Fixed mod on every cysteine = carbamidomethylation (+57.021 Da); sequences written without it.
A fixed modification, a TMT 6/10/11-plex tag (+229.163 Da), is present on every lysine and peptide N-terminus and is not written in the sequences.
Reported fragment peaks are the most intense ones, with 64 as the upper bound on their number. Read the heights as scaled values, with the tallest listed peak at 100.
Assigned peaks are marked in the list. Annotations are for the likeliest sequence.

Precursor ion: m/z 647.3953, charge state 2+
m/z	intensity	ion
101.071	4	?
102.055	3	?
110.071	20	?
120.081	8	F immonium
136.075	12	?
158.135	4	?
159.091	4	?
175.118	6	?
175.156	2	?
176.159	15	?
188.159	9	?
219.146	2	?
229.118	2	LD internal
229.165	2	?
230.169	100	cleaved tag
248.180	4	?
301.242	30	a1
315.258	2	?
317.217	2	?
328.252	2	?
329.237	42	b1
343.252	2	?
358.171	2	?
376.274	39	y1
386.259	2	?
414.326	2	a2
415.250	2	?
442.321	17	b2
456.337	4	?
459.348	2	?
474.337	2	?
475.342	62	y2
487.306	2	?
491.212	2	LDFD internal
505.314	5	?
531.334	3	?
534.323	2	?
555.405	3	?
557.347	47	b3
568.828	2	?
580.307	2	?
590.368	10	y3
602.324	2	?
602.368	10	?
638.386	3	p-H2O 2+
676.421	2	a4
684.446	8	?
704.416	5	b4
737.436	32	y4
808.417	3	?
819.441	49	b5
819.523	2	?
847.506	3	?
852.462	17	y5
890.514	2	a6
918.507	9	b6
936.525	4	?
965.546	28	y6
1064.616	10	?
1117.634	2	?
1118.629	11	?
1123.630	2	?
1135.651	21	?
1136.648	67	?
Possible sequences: {"VLDFDVK": 0.99}
PTMs: only the fixed ones
Chemical formula: C55[13C]8H102N10[15N]2O16
Calculated mass: 1292.7746 Da
Intensity explained: 65%
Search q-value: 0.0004
Neutral mass: 1292.776 Da
Stretches of unproven order: none

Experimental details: Species of origin: Nematostella vectensis. Sample conditions: material: decellularized mesoglea (extracellular matrix). Cleavage enzyme: trypsin. MS instrument: Q Exactive.